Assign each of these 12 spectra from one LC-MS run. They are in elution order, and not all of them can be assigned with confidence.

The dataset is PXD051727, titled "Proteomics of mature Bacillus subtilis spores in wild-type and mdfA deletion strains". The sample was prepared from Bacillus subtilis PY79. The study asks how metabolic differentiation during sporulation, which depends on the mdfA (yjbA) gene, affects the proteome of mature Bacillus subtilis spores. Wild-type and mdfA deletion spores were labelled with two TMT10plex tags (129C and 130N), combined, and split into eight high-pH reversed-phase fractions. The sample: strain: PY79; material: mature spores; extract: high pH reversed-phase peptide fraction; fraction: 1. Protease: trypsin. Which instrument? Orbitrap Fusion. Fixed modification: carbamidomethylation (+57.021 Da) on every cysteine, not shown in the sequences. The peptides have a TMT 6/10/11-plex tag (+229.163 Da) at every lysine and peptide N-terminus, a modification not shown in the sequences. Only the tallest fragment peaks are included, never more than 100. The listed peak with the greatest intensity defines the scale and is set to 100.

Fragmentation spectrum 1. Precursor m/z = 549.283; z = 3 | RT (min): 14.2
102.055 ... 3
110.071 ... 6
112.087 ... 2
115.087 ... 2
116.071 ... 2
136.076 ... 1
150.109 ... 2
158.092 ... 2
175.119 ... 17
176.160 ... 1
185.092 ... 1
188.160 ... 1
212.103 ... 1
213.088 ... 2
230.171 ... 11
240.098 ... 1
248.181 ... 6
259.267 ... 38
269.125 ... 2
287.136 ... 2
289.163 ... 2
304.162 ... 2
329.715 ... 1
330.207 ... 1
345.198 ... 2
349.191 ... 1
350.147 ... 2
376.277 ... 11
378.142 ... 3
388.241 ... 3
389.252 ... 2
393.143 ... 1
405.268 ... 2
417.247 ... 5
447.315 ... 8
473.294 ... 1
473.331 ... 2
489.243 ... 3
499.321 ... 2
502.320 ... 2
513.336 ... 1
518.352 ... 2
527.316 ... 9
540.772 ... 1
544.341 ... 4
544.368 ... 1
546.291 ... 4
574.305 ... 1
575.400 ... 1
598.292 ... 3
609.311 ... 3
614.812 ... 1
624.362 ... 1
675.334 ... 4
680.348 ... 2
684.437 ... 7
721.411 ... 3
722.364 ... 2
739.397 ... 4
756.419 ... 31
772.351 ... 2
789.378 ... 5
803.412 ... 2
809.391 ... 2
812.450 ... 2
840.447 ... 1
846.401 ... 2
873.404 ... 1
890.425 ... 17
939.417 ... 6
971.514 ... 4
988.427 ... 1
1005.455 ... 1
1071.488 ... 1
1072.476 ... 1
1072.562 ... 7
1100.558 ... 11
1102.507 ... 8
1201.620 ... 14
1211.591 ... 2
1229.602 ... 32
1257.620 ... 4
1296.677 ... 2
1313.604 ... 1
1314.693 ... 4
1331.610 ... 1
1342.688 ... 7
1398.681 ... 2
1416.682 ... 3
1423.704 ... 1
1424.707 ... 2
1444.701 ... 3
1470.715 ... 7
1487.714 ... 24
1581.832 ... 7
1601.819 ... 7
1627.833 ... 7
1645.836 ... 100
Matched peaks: y1 +R 175.119 | y2 +E 304.162 | y3 +I 417.247 | y4 +E 546.291 | y5 +E 675.334 | y6 +N 789.378 | y7 +T 890.425 | y8 +D 1005.455 | y9 +P 1102.507 | b2 +GT 388.241 | b3 +R 544.341 | b5 +PD 756.419 | b7 +TN 971.514 | b8 +E 1100.558 | b9 +E 1229.602 | b10 +I 1342.688 | y1-NH3 158.092 | y2-NH3 287.136 | y6-NH3 772.351 | y7-NH3 873.404 | y8-NH3 988.427 | b3-NH3 527.316 | b5-NH3 739.397 | b6-NH3 840.447 | b9-H2O 1211.591 | a8 1072.562 | a10 1314.693 | precursor 1645.836 | immonium E 102.055 | immonium R-NH3 112.087 | tag ion 230.171
Match: GTRPDTNEEIER (almost certain)

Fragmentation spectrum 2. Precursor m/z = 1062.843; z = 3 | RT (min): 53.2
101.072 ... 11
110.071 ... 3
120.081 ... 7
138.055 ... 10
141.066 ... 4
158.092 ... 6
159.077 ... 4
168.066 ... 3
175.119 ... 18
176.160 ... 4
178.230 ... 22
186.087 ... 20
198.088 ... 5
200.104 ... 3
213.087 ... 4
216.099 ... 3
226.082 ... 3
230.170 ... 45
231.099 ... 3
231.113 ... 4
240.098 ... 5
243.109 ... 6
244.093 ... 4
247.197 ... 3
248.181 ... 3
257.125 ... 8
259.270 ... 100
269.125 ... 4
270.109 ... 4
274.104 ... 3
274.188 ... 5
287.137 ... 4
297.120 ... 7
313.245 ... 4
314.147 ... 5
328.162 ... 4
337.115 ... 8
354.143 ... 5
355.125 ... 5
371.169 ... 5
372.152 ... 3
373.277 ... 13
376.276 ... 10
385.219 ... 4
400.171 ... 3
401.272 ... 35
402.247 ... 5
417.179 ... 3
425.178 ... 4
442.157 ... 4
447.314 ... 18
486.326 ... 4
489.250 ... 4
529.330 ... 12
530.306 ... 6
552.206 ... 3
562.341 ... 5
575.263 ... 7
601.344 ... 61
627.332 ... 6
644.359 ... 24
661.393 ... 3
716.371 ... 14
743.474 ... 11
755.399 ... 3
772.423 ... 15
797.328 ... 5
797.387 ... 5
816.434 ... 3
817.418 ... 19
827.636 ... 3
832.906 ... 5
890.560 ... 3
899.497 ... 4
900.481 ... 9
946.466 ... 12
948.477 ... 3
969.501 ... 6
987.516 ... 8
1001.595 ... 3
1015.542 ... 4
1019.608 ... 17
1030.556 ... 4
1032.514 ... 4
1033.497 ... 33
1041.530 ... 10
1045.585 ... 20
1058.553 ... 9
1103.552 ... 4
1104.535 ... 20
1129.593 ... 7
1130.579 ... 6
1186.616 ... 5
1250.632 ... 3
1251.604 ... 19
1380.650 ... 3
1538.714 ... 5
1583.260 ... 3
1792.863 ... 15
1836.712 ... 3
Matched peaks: y1 +R 175.119 | y2 +V 274.188 | y3 +Q 402.247 | y4 +Q 530.306 | y5 +A 601.344 | y6 +D 716.371 | y7 +T 817.418 | y8 +E 946.466 | y9 +S 1033.497 | b8 1129.593 | b9 +G 1186.616 | y1-NH3 158.092 | y3-NH3 385.219 | ASG-H2O internal 198.088 | ASG internal 216.099 | GQG internal 243.109 | QSA-H2O internal 269.125 | GSE internal 274.104 | QSA internal 287.137 | QGQ internal 314.147 | AQQ internal 328.162 | QNQ internal 371.169 | immonium Q 101.072 | immonium F 120.081 | tag ion 230.170
Match: RQNQQSASGQGQYGTEFGSETDAQQVR (highly likely)

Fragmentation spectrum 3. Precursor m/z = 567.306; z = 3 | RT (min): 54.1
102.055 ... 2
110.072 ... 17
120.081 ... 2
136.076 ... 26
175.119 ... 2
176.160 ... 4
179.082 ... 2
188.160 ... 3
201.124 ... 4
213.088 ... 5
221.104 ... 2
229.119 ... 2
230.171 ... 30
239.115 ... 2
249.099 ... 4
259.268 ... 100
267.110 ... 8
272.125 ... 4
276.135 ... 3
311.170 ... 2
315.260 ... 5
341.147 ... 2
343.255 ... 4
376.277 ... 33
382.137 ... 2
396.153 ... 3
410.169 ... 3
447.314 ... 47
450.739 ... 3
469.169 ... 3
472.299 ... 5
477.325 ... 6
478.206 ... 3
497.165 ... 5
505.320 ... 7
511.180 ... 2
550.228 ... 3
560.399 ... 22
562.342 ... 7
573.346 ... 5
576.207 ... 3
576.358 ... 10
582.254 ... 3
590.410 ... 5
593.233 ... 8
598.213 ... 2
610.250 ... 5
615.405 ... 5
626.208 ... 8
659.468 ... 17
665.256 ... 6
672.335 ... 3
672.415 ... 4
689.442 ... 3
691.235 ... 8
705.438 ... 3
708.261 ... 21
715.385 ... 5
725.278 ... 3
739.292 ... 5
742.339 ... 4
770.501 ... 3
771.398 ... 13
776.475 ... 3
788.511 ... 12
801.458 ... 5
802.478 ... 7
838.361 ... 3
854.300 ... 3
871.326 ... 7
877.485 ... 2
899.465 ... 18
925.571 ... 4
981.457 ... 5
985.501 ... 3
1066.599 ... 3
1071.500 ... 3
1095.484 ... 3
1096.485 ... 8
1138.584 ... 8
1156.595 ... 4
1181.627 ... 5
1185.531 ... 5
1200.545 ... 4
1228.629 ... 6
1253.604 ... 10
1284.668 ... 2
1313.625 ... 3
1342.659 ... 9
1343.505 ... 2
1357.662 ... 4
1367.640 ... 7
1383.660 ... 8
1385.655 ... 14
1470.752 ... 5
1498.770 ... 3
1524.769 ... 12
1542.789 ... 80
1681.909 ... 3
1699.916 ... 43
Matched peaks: -
Match: no confident match

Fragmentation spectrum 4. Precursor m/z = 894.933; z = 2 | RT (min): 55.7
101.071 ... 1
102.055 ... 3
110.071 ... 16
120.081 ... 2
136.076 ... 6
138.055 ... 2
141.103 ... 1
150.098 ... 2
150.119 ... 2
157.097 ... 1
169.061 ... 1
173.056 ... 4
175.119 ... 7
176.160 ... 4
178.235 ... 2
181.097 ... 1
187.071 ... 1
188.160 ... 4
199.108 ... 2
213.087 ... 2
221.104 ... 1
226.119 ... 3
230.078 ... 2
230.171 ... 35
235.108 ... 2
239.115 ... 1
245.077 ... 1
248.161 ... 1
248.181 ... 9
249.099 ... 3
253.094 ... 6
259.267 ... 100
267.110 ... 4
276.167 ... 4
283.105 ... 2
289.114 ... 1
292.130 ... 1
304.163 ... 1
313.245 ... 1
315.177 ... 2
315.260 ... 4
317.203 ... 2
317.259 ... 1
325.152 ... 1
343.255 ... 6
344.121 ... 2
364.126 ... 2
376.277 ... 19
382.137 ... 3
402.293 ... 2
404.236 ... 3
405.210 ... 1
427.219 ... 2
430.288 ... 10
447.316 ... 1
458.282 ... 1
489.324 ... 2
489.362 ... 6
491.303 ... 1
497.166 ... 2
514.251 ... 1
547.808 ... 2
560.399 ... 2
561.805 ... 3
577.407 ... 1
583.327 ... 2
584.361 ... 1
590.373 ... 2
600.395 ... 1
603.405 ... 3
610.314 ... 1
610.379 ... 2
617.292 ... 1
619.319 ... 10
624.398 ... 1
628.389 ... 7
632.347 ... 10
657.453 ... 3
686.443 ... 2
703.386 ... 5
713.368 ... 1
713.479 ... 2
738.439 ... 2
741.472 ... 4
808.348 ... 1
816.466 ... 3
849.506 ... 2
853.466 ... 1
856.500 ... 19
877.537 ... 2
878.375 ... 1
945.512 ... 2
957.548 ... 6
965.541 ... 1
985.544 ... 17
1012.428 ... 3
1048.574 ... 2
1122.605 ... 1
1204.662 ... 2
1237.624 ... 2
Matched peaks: -
Match: none found

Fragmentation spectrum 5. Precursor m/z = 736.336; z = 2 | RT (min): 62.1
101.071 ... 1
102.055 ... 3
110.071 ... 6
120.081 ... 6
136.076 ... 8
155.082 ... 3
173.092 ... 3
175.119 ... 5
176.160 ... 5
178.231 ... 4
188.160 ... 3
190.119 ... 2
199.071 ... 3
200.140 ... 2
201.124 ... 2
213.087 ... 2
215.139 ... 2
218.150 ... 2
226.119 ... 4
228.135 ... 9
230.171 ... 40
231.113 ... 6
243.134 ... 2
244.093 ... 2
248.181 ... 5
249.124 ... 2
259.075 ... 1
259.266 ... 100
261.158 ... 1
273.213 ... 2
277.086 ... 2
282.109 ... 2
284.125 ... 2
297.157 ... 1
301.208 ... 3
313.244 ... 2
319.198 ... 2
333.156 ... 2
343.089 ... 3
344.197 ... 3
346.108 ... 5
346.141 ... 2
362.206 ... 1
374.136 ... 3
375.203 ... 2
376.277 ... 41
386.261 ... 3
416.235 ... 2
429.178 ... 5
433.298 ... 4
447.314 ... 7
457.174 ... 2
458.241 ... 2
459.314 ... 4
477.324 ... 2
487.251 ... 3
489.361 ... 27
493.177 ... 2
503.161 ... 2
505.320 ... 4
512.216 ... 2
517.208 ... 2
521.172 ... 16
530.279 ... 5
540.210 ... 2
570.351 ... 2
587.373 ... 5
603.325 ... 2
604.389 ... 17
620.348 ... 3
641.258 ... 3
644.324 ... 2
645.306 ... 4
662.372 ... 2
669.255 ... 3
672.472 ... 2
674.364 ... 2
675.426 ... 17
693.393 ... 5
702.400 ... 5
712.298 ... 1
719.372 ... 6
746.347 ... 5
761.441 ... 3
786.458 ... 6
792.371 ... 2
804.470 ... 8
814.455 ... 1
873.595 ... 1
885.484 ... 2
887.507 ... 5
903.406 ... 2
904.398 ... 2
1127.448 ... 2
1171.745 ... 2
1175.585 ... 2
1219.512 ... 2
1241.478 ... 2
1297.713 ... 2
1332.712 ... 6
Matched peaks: -
Match: no reliable match

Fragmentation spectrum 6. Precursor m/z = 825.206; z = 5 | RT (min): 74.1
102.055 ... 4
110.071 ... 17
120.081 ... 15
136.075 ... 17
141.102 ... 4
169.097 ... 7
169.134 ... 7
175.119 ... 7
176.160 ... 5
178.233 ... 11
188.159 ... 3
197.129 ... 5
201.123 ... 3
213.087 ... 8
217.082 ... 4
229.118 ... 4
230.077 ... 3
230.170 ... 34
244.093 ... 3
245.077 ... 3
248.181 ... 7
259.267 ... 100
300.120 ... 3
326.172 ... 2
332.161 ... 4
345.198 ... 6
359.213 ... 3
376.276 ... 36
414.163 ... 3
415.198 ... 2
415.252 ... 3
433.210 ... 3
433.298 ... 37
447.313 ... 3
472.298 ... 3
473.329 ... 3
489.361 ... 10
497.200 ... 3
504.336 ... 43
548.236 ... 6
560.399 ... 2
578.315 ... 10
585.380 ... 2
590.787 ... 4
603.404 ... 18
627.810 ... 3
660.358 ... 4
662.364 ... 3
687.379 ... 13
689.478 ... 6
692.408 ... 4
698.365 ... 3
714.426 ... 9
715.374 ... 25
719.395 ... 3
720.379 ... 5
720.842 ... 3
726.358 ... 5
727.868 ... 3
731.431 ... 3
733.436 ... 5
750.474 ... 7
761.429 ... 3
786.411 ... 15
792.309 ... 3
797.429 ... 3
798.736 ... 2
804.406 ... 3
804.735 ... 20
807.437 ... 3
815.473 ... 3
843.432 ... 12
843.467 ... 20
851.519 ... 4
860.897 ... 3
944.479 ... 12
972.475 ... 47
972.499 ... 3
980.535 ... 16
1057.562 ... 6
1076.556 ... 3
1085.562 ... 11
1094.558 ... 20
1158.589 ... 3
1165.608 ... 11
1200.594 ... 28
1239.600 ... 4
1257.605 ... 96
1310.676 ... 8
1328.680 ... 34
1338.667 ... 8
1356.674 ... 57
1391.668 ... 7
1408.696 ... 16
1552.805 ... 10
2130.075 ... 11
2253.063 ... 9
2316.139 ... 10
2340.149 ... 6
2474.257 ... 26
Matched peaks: y1 +K 376.276 | y2 +G 433.298 | y3 +A 504.336 | y4 +V 603.404 | y5 +F 750.474 | y6 +T 851.519 | b2 +GQ 415.252 | b3 +Y 578.315 | b4 +H 715.374 | b5 +A 786.411 | b6 +G 843.432 | b7 +E 972.475 | b8 +I 1085.562 | b9 +D 1200.594 | b10 +G 1257.605 | b11 +V 1356.674 | b13 +PV 1552.805 | b10-H2O 1239.600 | b11-H2O 1338.667 | a4 687.379 | a7 944.479 | a8 1057.562 | a11 1328.680 | PA-CO internal 141.102 | PA internal 169.097 | VP-CO internal 169.134 | VP internal 197.129 | ID-CO internal 201.123 | PD internal 213.087 | TD internal 217.082 | ID internal 229.118 | DN internal 230.077 | DE internal 245.077 | PDS internal 300.120 | PAY internal 332.161 | PDSN internal 414.163 | PAYT internal 433.210 | PAYTD internal 548.236 | immonium E 102.055 | immonium H 110.071 | immonium F 120.081 | immonium Y 136.075 | tag ion 230.170
Match: GQYHAGEIDGVPVPAYTDEDNVAPDSNTETFVAGK (almost certain)

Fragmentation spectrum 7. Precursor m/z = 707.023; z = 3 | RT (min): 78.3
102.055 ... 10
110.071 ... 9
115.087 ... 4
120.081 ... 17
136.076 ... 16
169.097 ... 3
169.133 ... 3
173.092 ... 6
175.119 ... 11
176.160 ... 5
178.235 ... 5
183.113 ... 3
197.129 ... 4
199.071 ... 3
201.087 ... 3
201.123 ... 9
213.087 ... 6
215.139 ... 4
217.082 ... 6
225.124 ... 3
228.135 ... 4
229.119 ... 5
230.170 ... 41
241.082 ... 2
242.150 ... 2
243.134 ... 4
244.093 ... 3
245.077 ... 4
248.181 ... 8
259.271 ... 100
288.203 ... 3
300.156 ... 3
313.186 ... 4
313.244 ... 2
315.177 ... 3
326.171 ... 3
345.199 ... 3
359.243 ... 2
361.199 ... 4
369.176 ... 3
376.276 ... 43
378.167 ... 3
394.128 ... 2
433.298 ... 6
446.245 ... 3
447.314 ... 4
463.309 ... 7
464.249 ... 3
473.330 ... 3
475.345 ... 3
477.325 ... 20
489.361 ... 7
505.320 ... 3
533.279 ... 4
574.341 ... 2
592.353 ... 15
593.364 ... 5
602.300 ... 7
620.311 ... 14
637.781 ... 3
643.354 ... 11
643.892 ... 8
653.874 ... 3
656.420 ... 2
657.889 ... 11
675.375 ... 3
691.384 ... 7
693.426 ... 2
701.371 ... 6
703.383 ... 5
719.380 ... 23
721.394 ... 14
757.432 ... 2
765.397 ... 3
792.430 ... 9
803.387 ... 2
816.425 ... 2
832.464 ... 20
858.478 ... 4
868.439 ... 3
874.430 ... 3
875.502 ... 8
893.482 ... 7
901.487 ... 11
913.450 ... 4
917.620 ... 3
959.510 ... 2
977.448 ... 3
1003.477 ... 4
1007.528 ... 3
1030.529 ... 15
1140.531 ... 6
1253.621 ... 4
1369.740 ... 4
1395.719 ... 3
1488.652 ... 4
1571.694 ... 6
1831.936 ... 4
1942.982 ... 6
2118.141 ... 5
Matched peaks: -
Match: not identified

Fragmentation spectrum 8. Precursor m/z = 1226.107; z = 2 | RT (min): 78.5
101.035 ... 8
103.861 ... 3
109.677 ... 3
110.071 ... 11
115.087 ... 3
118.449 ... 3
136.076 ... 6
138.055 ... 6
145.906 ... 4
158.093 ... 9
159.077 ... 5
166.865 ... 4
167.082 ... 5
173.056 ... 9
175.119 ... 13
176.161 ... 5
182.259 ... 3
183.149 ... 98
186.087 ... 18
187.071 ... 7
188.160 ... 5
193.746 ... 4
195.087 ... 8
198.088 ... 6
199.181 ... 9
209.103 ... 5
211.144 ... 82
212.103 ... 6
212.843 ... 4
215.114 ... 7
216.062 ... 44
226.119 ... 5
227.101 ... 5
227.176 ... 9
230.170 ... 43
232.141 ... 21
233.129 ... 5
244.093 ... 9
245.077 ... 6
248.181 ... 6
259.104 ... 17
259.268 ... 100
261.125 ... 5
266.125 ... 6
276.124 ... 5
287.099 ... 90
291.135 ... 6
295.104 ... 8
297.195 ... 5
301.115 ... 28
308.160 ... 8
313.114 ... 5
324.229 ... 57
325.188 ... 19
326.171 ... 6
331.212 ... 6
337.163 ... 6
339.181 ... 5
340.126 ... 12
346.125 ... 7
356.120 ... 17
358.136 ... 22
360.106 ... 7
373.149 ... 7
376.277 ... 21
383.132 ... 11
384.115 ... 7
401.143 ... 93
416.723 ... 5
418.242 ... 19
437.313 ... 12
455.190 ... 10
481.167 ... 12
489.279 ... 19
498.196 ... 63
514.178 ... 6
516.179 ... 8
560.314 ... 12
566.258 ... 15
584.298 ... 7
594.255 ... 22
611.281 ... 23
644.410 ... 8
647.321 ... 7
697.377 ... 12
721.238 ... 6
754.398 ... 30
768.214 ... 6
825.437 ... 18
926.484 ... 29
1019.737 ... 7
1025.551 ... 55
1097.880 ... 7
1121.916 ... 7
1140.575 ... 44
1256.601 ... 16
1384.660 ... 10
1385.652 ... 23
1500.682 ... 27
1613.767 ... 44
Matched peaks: -
Match: no peptide assigned

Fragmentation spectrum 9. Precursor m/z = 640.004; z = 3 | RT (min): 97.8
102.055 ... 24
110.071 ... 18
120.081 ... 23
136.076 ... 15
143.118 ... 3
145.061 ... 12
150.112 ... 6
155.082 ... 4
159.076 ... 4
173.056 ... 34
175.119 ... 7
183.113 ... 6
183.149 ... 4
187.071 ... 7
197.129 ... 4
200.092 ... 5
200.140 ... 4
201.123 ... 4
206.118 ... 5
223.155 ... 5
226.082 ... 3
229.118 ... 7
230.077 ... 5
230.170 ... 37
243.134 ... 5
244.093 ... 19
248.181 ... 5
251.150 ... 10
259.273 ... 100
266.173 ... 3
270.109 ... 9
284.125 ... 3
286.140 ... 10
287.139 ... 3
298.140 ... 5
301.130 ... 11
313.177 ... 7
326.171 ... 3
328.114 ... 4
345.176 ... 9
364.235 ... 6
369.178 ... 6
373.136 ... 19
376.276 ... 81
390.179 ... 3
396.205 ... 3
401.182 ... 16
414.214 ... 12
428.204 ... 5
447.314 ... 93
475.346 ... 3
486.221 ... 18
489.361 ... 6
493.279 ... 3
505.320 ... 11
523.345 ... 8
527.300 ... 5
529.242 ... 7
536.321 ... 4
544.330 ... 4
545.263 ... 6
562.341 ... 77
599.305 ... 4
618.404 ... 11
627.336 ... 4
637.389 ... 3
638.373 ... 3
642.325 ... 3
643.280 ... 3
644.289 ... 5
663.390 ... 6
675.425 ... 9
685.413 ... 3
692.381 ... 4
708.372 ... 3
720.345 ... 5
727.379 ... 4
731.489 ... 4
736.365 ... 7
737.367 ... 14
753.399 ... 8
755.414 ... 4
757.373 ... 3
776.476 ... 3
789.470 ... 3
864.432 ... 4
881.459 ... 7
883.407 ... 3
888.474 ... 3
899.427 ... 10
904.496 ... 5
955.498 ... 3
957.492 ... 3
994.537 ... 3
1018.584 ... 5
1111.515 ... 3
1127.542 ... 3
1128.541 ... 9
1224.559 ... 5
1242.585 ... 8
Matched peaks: -
Match: no reliable match

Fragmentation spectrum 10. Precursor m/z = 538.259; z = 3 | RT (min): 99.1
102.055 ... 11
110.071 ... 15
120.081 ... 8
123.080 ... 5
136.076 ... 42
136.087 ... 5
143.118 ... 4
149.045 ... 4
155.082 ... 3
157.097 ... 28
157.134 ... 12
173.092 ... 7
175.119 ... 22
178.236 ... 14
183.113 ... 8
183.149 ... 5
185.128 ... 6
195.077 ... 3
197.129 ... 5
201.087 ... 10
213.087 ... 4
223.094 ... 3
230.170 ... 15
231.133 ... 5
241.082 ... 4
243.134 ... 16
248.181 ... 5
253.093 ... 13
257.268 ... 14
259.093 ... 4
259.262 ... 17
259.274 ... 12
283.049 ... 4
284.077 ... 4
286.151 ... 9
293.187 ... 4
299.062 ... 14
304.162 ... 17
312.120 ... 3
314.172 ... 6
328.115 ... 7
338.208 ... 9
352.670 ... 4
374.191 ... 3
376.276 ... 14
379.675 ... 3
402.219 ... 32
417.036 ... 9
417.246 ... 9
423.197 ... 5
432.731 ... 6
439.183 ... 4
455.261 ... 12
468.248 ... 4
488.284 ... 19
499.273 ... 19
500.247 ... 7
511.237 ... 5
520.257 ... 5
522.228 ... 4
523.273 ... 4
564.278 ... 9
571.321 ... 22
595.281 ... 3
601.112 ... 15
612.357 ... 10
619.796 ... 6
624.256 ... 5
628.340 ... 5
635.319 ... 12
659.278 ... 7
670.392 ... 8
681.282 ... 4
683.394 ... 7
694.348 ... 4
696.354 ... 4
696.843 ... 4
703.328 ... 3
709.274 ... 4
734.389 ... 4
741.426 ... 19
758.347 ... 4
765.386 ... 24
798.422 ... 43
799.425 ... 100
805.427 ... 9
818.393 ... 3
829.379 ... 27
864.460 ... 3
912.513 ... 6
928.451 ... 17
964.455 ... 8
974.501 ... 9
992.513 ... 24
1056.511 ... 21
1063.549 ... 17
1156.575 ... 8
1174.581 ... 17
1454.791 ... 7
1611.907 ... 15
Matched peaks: y1 +R 175.119 | y2 +E 304.162 | y4 +YQ 595.281 | y5 +V 694.348 | y6 +A 765.386 | y2-H2O 286.151 | y6-H2O 2+ 374.191 | immonium E 102.055 | immonium F 120.081 | immonium Y 136.076 | tag ion 230.170
Match: LY[+79.9663]FDAVYQER (about even)

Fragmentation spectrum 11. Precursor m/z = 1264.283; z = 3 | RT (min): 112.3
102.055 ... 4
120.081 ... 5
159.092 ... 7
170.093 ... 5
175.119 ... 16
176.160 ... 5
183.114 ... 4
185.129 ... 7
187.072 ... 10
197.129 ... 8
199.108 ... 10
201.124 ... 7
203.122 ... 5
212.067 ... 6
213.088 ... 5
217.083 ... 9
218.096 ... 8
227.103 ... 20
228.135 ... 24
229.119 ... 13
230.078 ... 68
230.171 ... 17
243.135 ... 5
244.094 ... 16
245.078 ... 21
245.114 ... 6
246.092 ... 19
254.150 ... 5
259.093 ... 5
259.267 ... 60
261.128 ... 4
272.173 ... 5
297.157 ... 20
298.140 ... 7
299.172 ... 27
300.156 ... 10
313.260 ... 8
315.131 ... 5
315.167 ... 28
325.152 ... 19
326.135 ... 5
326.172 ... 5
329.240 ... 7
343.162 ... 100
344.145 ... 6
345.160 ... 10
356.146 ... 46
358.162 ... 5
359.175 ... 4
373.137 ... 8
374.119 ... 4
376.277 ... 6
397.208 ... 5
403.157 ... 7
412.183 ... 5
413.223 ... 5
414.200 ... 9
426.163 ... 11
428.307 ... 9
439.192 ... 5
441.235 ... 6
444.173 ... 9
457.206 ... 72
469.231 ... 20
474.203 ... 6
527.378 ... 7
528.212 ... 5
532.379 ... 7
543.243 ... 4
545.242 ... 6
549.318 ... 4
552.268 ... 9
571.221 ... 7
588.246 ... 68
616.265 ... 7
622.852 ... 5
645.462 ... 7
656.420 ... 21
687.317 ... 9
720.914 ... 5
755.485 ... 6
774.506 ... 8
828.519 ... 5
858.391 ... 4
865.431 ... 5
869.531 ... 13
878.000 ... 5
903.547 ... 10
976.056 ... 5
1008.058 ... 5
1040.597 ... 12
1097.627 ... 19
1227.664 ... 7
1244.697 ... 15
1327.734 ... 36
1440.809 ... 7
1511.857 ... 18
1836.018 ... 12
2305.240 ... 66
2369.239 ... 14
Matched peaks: -
Match: none found

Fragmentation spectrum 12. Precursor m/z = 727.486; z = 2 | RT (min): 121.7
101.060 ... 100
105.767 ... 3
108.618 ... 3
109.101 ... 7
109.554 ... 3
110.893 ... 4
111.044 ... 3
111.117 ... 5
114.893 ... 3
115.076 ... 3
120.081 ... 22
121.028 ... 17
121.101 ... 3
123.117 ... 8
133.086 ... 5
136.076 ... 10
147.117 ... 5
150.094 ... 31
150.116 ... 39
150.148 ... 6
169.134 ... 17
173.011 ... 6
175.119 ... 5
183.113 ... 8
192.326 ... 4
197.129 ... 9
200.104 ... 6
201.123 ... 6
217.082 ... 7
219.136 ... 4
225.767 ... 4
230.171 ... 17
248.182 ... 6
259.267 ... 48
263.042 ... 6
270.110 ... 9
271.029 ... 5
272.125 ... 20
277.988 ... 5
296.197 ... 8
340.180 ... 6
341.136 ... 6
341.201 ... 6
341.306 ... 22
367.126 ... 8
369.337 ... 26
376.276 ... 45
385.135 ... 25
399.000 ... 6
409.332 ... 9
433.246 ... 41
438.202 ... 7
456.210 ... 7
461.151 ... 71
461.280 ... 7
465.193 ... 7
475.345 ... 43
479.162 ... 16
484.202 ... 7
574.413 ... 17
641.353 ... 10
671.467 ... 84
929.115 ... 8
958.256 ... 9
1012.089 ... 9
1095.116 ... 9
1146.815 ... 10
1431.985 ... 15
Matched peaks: -
Match: none found